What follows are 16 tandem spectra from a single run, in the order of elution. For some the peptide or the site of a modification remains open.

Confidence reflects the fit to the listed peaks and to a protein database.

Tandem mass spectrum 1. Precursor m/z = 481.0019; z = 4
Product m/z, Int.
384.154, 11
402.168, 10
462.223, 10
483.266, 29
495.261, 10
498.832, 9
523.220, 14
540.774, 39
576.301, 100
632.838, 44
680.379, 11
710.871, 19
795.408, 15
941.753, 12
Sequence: EGQSVGVIADGIDKNGKPH [very likely, 90%]
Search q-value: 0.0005
Peptide ends: one end was not made by the enzyme
Peaks accounted for: 576.301 y11++, 632.838 y12++, 540.774 y10++, 483.266 y9++, 710.871 y14++, 795.408 y7+, 680.379 y6+, 384.154 b4-H2O+, 402.168 b4+

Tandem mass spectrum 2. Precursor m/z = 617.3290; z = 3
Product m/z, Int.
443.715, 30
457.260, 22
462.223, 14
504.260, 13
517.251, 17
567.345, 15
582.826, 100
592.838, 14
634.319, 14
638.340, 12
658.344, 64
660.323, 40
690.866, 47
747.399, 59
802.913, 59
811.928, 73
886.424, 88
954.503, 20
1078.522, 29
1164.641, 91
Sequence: NLELSEPIKQHVE(cam)EK [long shot, 10%]; or NLELSEPIKQHVEE(cam)K [long shot, 10%]; or NLELSEPIKQH(cam)VEEK [long shot, 10%]; or NLELSEPIK(cam)QHVEEK [long shot, 5%]
The doubt is over which residue is modified.
Peaks accounted for for the leading candidate: 582.826 y9++, 1164.641 y9+, 811.928 y13++, 747.399 y12++, 802.913 y13-H2O++, 690.866 y11++, 954.503 y7+, 462.223 y3+, 638.340 y10-H2O++

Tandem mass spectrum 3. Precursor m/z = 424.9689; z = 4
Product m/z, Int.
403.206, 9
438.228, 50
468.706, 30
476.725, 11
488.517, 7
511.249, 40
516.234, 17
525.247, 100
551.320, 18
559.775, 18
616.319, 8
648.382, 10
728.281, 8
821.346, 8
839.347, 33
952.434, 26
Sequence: AIESNDGKPLPLYQK plus an aluminium ion in place of three protons (+23.958 Da), site not determined [toss-up, 40%]
Peaks accounted for: 525.247 b10++, 438.228 y3+, 839.347 b8+, 468.706 b9++, 551.320 y4+, 516.234 b10-H2O++, 648.382 y5+, 821.346 b8-H2O+

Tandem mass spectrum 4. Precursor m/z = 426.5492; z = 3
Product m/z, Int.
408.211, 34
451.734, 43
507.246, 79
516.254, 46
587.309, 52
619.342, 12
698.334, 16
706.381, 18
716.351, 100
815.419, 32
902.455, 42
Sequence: FVESVEAH(cam)FR [likely, 70%]
Peaks accounted for: 716.351 y5+, 507.246 y8-H2O++, 587.309 y4+, 516.254 y8++, 451.734 y7++, 902.455 y7+, 408.211 y6++, 815.419 y6+, 698.334 y5-H2O+

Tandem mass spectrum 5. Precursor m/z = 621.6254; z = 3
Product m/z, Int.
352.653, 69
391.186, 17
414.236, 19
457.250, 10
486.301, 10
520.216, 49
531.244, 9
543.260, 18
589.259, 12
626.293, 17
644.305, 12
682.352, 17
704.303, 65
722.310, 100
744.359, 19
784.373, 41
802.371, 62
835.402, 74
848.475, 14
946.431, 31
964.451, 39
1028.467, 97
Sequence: IHYETTGPEIW(ox)EDTR [likely, 70%]
Peaks accounted for: 722.310 y5+, 1028.467 b9+, 835.402 y6+, 352.653 y5-H2O++, 704.303 y5-H2O+, 802.371 b7+, 784.373 b7-H2O+, 964.451 y7+, 946.431 y7-H2O+, 543.260 b4+, 391.186 y3+, 626.293 b5-H2O+, 644.305 b5+, 531.244 y8++

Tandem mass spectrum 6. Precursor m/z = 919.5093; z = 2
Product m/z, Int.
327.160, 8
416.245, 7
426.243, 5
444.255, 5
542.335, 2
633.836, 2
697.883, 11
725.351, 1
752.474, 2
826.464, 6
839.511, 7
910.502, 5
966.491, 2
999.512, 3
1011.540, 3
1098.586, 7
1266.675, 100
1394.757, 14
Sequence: SVTGVKPASGDSPLQLGPK [very likely, 90%]
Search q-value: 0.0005
Protein: 2-methyl-6-phytyl-1,4-hydroquinone methyltransferase, chloroplastic (VTE3, Q9LY74)
Organism: Arabidopsis thaliana
Peptide ends: one end was not made by the enzyme
Peaks accounted for: 1266.675 y13+, 1394.757 y14+, 697.883 y14++, 327.160 b4-H2O+, 1098.586 y11+, 839.511 y8+, 826.464 y17++, 426.243 b5-H2O+, 444.255 b5+, 910.502 precursor-H2O++, 999.512 b11+, 1011.540 y10+, 752.474 y7+, 633.836 y13++, 542.335 y5+

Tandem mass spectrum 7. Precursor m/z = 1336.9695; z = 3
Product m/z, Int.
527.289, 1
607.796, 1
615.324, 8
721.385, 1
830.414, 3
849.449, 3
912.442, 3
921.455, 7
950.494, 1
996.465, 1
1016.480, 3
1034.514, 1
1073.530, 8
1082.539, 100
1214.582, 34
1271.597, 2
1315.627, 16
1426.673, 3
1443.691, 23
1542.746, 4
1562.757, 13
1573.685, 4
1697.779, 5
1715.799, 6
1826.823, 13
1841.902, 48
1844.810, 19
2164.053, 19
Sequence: ALSPAESQTEDQTQTQEPPQPTTVQTPTGESQPNGTAR selected as M+1 [very likely, 90%]
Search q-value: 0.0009
Protein: Sec-independent protein translocase protein TATB, chloroplastic (TATB, Q9XH75)
Organism: Arabidopsis thaliana
Peaks accounted for: 1082.539 y21++, 1841.902 y18+, 1214.582 y12+, 1443.691 y14+, 1844.810 b17+, 2164.053 y21+, 1315.627 y13+, 1826.823 b17-H2O+, 615.324 y6+, 1073.530 y21-H2O++, 921.455 y18++, 1715.799 b16+, 1697.779 b16-H2O+, 1542.746 y15+, 830.414 y8+, 1426.673 y14-NH3+, 912.442 y18-H2O++, 1016.480 y10+, 607.796 y12++, 996.465 b10-H2O+

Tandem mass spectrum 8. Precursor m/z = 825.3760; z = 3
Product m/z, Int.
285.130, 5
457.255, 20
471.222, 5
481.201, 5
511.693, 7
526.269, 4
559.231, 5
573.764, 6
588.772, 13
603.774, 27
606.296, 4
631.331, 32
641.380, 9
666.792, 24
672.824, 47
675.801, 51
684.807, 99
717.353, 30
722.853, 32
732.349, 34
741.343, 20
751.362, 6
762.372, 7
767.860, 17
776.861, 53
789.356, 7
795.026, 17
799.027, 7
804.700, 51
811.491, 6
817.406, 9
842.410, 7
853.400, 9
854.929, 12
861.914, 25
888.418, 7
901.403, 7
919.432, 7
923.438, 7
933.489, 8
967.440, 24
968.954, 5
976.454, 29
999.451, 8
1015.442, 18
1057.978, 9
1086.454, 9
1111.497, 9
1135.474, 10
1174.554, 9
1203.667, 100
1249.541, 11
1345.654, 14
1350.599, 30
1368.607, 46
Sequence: GGSTGYDNAVALPAGGRGDEEELSK, carrying an aluminium ion in place of three protons (+23.958 Da) at an undetermined site [toss-up, 40%]
Peaks accounted for: 684.807 y13++, 776.861 y15++, 675.801 y13-H2O++, 1368.607 y13+, 732.349 y14-H2O++, 1350.599 y13-H2O+, 976.454 y19++, 861.914 y17++, 967.440 y19-H2O++, 741.343 y14++, 767.860 y15-H2O++, 1057.978 y20++, 817.406 y16-H2O++, 1086.454 y9+, 853.400 y17-NH3++, 923.438 b20++

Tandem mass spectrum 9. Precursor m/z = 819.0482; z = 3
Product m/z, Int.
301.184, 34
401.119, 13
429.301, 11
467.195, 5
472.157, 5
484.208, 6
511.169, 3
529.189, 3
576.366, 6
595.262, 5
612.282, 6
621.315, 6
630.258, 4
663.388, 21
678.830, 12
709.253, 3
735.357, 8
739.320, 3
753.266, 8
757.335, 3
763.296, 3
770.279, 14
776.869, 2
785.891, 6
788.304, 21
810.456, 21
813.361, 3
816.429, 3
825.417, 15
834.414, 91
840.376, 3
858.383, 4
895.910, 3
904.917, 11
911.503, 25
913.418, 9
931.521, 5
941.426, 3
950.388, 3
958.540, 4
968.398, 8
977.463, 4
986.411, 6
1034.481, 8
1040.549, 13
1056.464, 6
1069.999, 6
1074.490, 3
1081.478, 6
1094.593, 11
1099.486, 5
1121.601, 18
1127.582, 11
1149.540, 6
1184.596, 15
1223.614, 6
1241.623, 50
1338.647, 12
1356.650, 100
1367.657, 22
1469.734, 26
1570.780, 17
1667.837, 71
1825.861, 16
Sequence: unknown

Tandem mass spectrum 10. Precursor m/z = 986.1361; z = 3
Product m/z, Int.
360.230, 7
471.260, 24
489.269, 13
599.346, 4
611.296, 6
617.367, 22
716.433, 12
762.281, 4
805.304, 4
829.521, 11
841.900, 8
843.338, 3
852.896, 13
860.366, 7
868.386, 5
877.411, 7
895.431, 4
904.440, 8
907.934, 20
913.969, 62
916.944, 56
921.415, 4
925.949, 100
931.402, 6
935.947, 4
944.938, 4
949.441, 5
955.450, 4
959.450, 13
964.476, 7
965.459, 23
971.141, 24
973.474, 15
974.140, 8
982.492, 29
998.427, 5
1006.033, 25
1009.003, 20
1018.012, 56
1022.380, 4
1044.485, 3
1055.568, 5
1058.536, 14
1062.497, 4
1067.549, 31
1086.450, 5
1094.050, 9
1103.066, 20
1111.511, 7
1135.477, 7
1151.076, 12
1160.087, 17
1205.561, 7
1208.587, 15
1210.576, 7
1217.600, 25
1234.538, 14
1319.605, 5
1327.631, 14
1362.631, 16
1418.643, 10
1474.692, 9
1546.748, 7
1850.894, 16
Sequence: GGSTGYDNAVALPAGGRGDEEELVKENVK plus an aluminium ion in place of three protons (+23.958 Da), site not determined [very likely, 90%]
Protein: Oxygen-evolving enhancer protein 1-1, chloroplastic (PSBO1, P23321)
Organism: Arabidopsis thaliana
Peaks accounted for: 925.949 y17++, 1018.012 y19++, 916.944 y17-H2O++, 1067.549 y20++, 982.492 y18++, 1217.600 y23++, 471.260 y4-H2O+, 617.367 y5+, 1009.003 y19-H2O++, 1103.066 y21++, 1160.087 y22++, 1850.894 y17+, 1208.587 y23-H2O++, 1058.536 y20-H2O++, 1327.631 y25++, 489.269 y4+, 1151.076 y22-H2O++, 716.433 y6+, 829.521 y7+, 1094.050 y21-H2O++, 841.900 y15++, 360.230 y3+

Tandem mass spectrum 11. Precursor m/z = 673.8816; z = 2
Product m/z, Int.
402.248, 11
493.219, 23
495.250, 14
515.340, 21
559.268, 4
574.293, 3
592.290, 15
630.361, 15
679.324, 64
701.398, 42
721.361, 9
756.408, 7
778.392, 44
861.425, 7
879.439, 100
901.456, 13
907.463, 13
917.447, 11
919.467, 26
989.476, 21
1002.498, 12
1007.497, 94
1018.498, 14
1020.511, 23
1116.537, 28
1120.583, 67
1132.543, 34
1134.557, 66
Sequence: ILIQTVSVSGC(cam)R(me) [very likely, 85%]
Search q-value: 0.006
Peaks accounted for: 879.439 y8+, 1007.497 y9+, 1120.583 y10+, 679.324 y6+, 778.392 y7+, 493.219 y4+, 592.290 y5+, 495.250 y9-H2O++, 861.425 y8-H2O+

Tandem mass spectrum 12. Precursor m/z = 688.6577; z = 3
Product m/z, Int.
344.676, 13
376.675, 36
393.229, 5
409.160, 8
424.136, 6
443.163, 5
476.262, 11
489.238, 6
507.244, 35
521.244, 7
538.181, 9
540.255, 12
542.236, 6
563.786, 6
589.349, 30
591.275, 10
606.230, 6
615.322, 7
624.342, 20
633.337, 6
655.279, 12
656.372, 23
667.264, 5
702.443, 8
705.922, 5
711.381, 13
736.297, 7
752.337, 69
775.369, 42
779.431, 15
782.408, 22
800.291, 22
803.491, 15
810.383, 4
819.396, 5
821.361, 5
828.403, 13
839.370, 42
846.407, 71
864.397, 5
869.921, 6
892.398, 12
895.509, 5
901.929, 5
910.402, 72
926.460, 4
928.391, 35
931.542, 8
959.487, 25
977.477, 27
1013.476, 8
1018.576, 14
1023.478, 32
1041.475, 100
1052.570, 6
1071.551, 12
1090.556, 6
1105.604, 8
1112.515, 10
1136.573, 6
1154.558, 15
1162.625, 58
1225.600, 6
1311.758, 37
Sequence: GGFM(ox)EFDKLIASPDMM(diox)VK [toss-up, 50%]; or GGFM(ox)EFDKLIASPDM(diox)MVK [toss-up, 40%]
The doubt is over which residue is modified.
Peaks accounted for for the leading candidate: 1041.475 b9+, 910.402 y8+, 752.337 y6+, 839.370 y7+, 376.675 y6++, 928.391 b8+, 1023.478 y9+, 977.477 b9-CH4SO+, 800.291 b7+, 1154.558 b10+, 828.403 y14++, 892.398 y8-H2O+, 540.255 y4+, 655.279 y5+, 409.160 b4+, 1013.476 a9+, 736.297 b7-CH4SO+, 521.244 b9++, 606.230 internal PDMM(diox)V, 1225.600 b11+, 869.921 y15-CH4SO++, 1136.573 y10+, 1090.556 b10-CH4SO+, 901.929 y15++, 864.397 b8-CH4SO+, 667.264 b6-H2O+, 819.396 y14-H2O++, 821.361 y7-H2O+

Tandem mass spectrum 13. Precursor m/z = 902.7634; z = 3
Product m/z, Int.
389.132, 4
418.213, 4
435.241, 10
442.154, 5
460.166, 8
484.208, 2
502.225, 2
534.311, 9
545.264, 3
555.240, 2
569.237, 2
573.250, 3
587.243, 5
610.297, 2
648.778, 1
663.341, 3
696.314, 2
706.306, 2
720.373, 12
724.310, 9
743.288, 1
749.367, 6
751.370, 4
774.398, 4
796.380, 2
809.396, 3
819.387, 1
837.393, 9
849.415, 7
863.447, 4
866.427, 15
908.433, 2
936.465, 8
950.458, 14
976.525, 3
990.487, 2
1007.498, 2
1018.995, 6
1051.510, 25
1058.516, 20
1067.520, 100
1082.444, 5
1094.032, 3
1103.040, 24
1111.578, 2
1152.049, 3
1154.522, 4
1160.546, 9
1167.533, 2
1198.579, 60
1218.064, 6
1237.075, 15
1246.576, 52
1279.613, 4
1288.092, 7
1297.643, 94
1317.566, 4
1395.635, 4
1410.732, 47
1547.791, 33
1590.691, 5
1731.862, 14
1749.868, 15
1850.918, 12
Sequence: ITGDDAPGETW(ox)HIVFTTEGEVPYR [very likely, 90%]
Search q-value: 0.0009
Peaks accounted for: 1067.520 y18++, 1297.643 y11+, 1198.579 y10+, 1246.576 y22++, 1410.732 y12+, 1547.791 y13+, 1051.510 y9+, 1103.040 y19++, 1058.516 y18-H2O++, 866.427 y14-H2O++, 1749.868 y14+, 950.458 y8+, 1731.862 y14-H2O+, 720.373 y6+, 1850.918 y15+, 435.241 y3+, 724.310 internal PGETW(ox)H, 1160.546 y20++, 534.311 y4+, 849.415 y7+, 1288.092 y23-H2O++, 1218.064 y21++, 1018.995 y17++, 418.213 y3-NH3+, 389.132 internal TGDD, 774.398 y13++, 1094.032 y19-H2O++, 663.341 y5+, 1152.049 y20-NH3++, 573.250 b6+, 555.240 b6-H2O+, 990.487 y16++, 484.208 b5-H2O+, 696.314 b13-H2O++, 819.387 b15-H2O++, 648.778 b12++

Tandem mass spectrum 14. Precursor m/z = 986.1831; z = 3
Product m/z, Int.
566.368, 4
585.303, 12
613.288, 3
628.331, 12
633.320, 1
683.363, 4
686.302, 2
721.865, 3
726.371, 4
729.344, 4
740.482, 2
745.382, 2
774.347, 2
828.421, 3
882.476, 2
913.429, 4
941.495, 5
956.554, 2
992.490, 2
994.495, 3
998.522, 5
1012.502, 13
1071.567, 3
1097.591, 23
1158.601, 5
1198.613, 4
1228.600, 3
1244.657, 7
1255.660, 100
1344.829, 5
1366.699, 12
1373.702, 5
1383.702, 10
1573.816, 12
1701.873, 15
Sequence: SKPETGEVIGVFESLQPSDTDLGAK(fo)VPK [toss-up, 40%]
Peaks accounted for: 1255.660 y12+, 1097.591 b11+, 1701.873 b16+, 628.331 y12++, 1573.816 b15+, 1366.699 y13-NH3+, 1383.702 y13+, 1244.657 b12+, 941.495 b9+, 1373.702 b13+, 1158.601 y11+, 998.522 b10+, 1198.613 y23-H2O++, 683.363 y13-H2O++, 729.344 b7+, 1071.567 y10+, 721.865 b14-H2O++, 613.288 internal PETGEV, 828.421 b8+, 956.554 y9+, 992.490 b19-NH3++

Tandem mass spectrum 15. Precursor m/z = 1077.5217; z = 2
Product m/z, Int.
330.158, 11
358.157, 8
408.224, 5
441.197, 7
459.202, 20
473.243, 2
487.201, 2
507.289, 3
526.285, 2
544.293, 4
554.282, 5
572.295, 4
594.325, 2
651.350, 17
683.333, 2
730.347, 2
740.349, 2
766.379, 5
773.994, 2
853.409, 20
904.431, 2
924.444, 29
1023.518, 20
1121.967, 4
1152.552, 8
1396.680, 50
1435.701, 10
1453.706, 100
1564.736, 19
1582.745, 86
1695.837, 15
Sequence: TLDEIEGPFEVASDGSVNFK [near certain, 99%]
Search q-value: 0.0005
Protein: Oxygen-evolving enhancer protein 1-1, chloroplastic (PSBO1, P23321)
Organism: Arabidopsis thaliana
Peptide ends: one end was not made by the enzyme
Peaks accounted for: 1453.706 y14+, 1582.745 y15+, 1396.680 y13+, 924.444 y9+, 853.409 y8+, 459.202 b4+, 1023.518 y10+, 1564.736 y15-H2O+, 651.350 y6+, 1695.837 y16+, 1435.701 y14-H2O+, 1152.552 y11+, 441.197 b4-H2O+, 408.224 y3+, 554.282 b5-H2O+, 766.379 y7+, 572.295 b5+, 507.289 y4+, 683.333 b6-H2O+, 594.325 y5+, 904.431 y17-NH3++, 473.243 internal PFEV, 740.349 b7-H2O+

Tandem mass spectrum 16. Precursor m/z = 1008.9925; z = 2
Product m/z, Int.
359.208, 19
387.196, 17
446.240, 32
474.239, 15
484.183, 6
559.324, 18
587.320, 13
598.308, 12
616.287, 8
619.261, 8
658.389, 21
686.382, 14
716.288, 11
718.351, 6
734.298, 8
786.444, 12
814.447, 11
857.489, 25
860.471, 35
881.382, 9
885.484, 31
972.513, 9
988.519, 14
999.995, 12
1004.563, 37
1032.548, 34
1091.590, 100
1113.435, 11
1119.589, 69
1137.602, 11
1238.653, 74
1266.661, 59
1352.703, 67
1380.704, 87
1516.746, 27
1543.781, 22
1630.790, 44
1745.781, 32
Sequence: LGTDSYNFS(fo)FAQVLSPSR [likely, 70%]; or LGTDSYNFSFAQVLS(fo)PSR [long shot, 15%]
The doubt is over which residue is modified.
Peaks accounted for for the leading candidate: 1380.704 y12+, 1119.589 y10+, 1266.661 y11+, 1630.790 y14+, 1004.563 y9+, 446.240 y4+, 857.489 y8+, 1543.781 y13+, 658.389 y6+, 359.208 y3+, 559.324 y5+, 387.196 b4+, 786.444 y7+, 999.995 precursor-H2O++, 881.382 b8-NH3+, 734.298 b7-NH3+

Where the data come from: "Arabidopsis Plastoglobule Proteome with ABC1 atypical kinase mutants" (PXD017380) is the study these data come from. In terms of species, the sample is from Arabidopsis thaliana. The sample: strain: Col-0; time: 2.5 weeks growth; medium: soil, 16 hour photoperiod. The proteins were cleaved with trypsin. The instrument in this experiment was Q Exactive.